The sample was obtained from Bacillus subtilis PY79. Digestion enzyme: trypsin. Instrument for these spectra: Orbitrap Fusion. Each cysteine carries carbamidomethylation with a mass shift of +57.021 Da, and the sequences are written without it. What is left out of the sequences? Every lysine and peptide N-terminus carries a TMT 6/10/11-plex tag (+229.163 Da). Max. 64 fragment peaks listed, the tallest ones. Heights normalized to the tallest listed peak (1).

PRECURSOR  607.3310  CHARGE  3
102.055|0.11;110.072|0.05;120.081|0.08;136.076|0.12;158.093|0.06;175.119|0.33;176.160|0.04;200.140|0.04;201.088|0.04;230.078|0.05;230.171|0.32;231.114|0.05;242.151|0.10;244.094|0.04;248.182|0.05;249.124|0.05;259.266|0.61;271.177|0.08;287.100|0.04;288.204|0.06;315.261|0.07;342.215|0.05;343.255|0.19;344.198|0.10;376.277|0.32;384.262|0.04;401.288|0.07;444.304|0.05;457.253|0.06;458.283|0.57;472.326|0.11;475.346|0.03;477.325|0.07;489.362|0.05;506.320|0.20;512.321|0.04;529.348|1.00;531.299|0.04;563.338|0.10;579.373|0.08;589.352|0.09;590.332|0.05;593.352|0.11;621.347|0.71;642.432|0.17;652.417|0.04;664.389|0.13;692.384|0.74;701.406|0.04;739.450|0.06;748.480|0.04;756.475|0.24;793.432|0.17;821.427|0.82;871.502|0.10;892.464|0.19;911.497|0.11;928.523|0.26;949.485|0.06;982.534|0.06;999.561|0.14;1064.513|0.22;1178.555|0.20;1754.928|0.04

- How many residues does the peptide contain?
  Length: 15 residues.

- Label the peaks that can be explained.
  y1 175.12, y2 288.20, y3 401.29, y4 472.33, y5 529.35, y6 642.43, y7 756.48, y8 871.50, y9 928.52, y10 999.56, b1 343.26, b2 458.28, b3 621.35, b4 692.38, b5 821.43, b6 892.46, b7 949.49, b8 1064.51, b9 1178.56, y1-NH3 158.09, y2-NH3 271.18, y3-NH3 384.26, y5-NH3 512.32, y7-NH3 739.45, y9-NH3 911.50, y10-NH3 982.53, a1 315.26, a3 593.35, a4 664.39, a5 793.43, internal AE 201.09, internal DN 230.08, internal IGA 242.15, internal AGD 244.09, internal GDN 287.10, imm E 102.06, imm Y 136.08, cleaved tag 230.17

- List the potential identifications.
  LDYAEAGDNIGALLR
How sure: confident, 99%